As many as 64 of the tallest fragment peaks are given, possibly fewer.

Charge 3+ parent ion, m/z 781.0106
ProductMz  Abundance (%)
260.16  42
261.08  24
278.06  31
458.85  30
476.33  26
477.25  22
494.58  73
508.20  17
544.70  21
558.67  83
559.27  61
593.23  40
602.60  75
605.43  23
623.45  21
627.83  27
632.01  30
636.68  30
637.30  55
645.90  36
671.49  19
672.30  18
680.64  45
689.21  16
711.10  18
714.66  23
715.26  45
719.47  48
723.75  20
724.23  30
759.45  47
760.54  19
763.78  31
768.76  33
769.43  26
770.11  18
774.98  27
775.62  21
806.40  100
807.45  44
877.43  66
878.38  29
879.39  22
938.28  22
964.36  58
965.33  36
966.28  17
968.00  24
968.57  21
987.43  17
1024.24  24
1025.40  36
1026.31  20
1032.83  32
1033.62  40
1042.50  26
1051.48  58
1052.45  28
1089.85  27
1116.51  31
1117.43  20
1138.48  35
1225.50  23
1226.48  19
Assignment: YNEHRDTAESSSSASNETDLK - very high
Calculated monoisotopic mass: 2340.0102 Da | Explained intensity: 53% | Backbone bonds with an ion: 15 of 20 | Neutral mass: 2340.010 Da | Stretches of unproven order: Y1-N2, H4-D6, T18-D19, L20-K21
Assigned peaks: 260.16 y2 | 476.33 y4 | 605.43 y5 | 719.47 y6 | 806.40 y7 | 877.43 y8 | 964.36 y9 | 1051.48 y10 | 1138.48 y11 | 1225.50 y12 | 763.78 y15++ | 968.00 y18++ | 278.06 b2 | 458.85 b7++ | 987.43 b8 | 1116.51 b9 | 558.67 b9++ | 602.60 b10++ | 768.76 b14++ | 723.75 b13-H2O++ | 759.45 b14-H2O++ | 645.90 b11++ or y18+++ | 774.98 p-H2O+++ | 807.45 y7 isotope | 878.38 y8 isotope | 965.33 y9 isotope | 1052.45 y10 isotope | 1117.43 b9 isotope | 1226.48 y12 isotope

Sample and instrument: The sample analysed here came from Arabidopsis thaliana. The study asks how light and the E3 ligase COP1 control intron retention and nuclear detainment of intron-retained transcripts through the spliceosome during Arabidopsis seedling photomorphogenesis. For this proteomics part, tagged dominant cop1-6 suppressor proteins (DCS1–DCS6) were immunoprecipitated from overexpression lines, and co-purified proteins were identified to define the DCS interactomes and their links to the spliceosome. Experimental condition: genotype: DCS5 overexpression (YFP tag); treatment: immunoprecipitation bait DCS5 (YFP tag). Peptides were generated by digestion with trypsin. Which instrument and fragmentation? Orbitrap Fusion and HCD. Fragment tolerance: 0.5 m/z.